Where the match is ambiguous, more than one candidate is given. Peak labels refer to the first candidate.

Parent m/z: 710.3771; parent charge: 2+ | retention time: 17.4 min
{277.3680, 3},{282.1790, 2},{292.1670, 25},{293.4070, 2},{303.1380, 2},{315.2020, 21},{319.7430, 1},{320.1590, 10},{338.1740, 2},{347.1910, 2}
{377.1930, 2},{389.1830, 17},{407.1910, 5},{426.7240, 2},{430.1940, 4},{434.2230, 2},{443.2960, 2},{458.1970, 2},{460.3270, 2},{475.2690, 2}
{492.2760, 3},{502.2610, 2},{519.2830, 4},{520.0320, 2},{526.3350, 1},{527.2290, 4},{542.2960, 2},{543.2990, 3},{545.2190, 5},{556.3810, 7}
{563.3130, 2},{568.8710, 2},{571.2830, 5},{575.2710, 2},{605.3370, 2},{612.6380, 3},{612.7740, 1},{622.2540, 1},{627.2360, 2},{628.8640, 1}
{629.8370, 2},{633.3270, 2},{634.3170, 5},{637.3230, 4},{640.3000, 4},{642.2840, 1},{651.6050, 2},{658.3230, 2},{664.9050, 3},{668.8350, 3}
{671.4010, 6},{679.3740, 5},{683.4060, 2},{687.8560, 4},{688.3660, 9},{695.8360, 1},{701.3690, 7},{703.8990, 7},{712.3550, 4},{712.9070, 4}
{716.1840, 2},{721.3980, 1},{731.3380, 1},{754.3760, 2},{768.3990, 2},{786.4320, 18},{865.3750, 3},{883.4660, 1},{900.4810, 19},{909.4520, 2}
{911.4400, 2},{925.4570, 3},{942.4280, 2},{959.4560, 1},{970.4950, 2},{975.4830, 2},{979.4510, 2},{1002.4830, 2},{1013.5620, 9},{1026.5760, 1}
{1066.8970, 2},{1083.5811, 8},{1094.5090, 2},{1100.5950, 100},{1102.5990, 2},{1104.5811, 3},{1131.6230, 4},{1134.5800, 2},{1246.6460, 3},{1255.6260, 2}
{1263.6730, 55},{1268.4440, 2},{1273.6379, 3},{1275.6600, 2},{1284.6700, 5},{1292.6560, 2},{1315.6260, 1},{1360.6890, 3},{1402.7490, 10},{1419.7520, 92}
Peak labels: [(292.1670, "a2"), (315.2020, "y3"), (320.1590, "b2"), (389.1830, "b3-H2O"), (407.1910, "b3"), (430.1940, "int(SLND)"), (443.2960, "y4"), (502.2610, "b4-H2O"), (556.3810, "y5"), (634.3170, "b5"), (637.3230, "b11 2+"), (671.4010, "y6"), (701.3690, "p-H2O 2+"), (731.3380, "b6-H2O"), (786.4320, "y7"), (900.4810, "y8"), (1013.5620, "y9"), (1100.5950, "y10"), (1255.6260, "b11-H2O"), (1273.6379, "b11"), (1419.7520, "p")]
Top candidate: [+57.0215]-VYSLNDDLKPAK (prob. 0.60)
Precursor neutral mass: 1418.740 Da

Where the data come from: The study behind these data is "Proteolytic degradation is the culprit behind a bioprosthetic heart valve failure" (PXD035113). The sample analysed here came from Homo sapiens. Cleavage enzyme: trypsin. The measurements were made on maXis.